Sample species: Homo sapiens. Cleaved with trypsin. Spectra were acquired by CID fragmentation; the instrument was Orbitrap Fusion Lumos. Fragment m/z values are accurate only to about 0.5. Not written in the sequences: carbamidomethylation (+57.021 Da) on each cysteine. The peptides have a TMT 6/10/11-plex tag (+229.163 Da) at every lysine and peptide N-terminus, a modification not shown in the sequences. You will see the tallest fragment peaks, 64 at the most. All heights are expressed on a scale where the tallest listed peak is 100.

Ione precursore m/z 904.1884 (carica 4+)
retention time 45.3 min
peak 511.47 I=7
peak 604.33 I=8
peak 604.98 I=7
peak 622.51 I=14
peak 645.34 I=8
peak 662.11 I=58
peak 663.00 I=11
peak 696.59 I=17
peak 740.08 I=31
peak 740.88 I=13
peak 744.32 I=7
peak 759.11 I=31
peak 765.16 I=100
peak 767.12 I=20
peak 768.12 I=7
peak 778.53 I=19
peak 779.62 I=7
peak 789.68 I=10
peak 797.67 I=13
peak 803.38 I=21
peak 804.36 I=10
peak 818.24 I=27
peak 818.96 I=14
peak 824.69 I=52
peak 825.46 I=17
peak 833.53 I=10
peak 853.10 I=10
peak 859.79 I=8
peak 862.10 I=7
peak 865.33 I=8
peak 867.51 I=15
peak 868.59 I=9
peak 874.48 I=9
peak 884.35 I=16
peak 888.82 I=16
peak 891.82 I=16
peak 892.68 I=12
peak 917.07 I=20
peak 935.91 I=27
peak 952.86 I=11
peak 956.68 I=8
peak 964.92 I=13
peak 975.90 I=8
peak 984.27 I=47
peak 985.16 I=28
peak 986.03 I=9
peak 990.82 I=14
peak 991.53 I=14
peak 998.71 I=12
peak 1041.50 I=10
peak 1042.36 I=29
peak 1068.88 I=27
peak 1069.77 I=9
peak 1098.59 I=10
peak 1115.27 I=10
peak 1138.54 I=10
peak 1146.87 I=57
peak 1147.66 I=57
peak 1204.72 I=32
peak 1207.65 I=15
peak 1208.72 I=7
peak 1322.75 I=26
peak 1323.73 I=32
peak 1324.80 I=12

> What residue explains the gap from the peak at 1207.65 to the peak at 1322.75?
The separation is 115.10, consistent with aspartate (D) at residue mass 115.03.

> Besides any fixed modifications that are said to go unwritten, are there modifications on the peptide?
Yes, it is modified: oxidation on M18.

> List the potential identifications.
HGVVTSGPGGEDPLDGQM(+15.99)GVSTNSSSHPMSSK - secure

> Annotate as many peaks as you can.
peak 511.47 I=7 b9(2+)
peak 604.33 I=8 ?
peak 604.98 I=7 ?
peak 622.51 I=14 b4
peak 645.34 I=8 ?
peak 662.11 I=58 b12(2+)
peak 663.00 I=11 ?
peak 696.59 I=17 y11(2+)
peak 740.08 I=31 y12(2+)
peak 740.88 I=13 ?
peak 744.32 I=7 ?
peak 759.11 I=31 ?
peak 765.16 I=100 y20(3+)
peak 767.12 I=20 b14(2+)
peak 768.12 I=7 ?
peak 778.53 I=19 y5
peak 779.62 I=7 y5 iso1
peak 789.68 I=10 y13(2+)
peak 797.67 I=13 ?
peak 803.38 I=21 y21(3+)
peak 804.36 I=10 ?
peak 818.24 I=27 ?
peak 818.96 I=14 ?
peak 824.69 I=52 b15(2+)
peak 825.46 I=17 ?
peak 833.53 I=10 ?
peak 853.10 I=10 b16(2+)
peak 859.79 I=8 ?
peak 862.10 I=7 ?
peak 865.33 I=8 y23(3+)
peak 867.51 I=15 b7
peak 868.59 I=9 b7 iso1
peak 874.48 I=9 ?
peak 884.35 I=16 y24(3+)
peak 888.82 I=16 ?
peak 891.82 I=16 ?
peak 892.68 I=12 ?
peak 917.07 I=20 b17(2+)
peak 935.91 I=27 ?
peak 952.86 I=11 ?
peak 956.68 I=8 ?
peak 964.92 I=13 ?
peak 975.90 I=8 ?
peak 984.27 I=47 y17(2+)
peak 985.16 I=28 ?
peak 986.03 I=9 ?
peak 990.82 I=14 b18(2+)
peak 991.53 I=14 ?
peak 998.71 I=12 ?
peak 1041.50 I=10 y18(2+)
peak 1042.36 I=29 ?
peak 1068.88 I=27 b20(2+)
peak 1069.77 I=9 ?
peak 1098.59 I=10 ?
peak 1115.27 I=10 ?
peak 1138.54 I=10 ?
peak 1146.87 I=57 y20(2+)
peak 1147.66 I=57 ?
peak 1204.72 I=32 ?
peak 1207.65 I=15 b11
peak 1208.72 I=7 b11 iso1
peak 1322.75 I=26 b12
peak 1323.73 I=32 ?
peak 1324.80 I=12 ?

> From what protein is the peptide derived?
Mediator of RNA polymerase II transcription subunit 1 (MED1, Q15648), residues 1312 to 1343.